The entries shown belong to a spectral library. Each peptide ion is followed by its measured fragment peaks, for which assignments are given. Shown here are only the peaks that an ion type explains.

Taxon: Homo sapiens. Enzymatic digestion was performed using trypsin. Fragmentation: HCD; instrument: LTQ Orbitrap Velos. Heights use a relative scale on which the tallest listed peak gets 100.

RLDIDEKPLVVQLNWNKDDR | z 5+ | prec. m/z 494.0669
101.071	25	immonium Q
102.055	33	immonium E
159.091	100	immonium W
175.118	74	y1
273.117	8	y2-NH3
290.144	52	y2
310.210	14	int. PLV
385.217	23	b3
438.305	9	int. KPLV
498.301	9	b4
530.760	15	y8 2+
533.263	8	y4
540.804	16	b9 2+
586.278	19	y9-NH3 2+
586.770	8	y9-NH3 2+ M+1
594.787	8	y9 2+
613.328	38	b5
617.323	43	precursor 4+
647.306	15	y5
742.365	28	b6
833.388	18	y6
870.465	31	b7
930.400	7	y7-NH3
947.427	20	y7
1060.505	7	y8
P(correct): 99%